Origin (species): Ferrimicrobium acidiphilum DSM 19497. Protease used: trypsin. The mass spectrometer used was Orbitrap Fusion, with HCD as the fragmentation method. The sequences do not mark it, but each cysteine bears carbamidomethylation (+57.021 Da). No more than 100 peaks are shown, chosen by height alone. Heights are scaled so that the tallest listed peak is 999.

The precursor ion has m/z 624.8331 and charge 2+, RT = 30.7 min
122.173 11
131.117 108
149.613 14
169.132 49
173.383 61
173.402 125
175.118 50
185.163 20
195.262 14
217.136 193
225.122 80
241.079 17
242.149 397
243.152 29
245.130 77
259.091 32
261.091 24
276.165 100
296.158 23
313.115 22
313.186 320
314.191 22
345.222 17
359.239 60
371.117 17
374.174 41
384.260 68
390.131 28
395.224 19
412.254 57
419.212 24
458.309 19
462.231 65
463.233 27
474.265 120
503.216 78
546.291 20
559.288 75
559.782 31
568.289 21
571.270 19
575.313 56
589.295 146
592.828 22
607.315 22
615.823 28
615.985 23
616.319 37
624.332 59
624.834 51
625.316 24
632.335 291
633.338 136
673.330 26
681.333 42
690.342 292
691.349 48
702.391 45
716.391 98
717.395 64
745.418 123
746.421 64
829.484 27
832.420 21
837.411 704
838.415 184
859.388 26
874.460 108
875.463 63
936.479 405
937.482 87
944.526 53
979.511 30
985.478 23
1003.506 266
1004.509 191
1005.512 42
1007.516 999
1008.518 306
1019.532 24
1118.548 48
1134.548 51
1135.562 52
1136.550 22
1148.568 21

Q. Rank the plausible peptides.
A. LQAVFTN(+0.98)DLAR, probability 99%

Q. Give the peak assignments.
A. y1+ 175.118, b2-NH3+ 225.122, b2+ 242.149, b2+ 13C 243.152, b3-NH3+ 296.158, b3+ 313.186, b3+ 13C 314.191, y3+ 359.239, a4+ 384.260, b4-NH3+ 395.224, b4+ 412.254, y7++ 419.212, y4+ 474.265, y10-H2O++ 559.288, y10-NH3++ 559.782, y10++ 568.289, y5+ 589.295, prec-H2O++ 615.823, prec-NH3++ 616.319, prec++ 624.834, y6+ 690.342, y6+ 13C 691.349, y7+ 837.411, y7+ 13C 838.415, y8+ 936.479, y8+ 13C 937.482, b9-H2O+ 985.478, b9+ 1003.506, b9+ 13C 1004.509, b9+ 13C2 1005.512, y9+ 1007.516, y9+ 13C 1008.518, y10-NH3+ 1118.548, y10+ 1135.562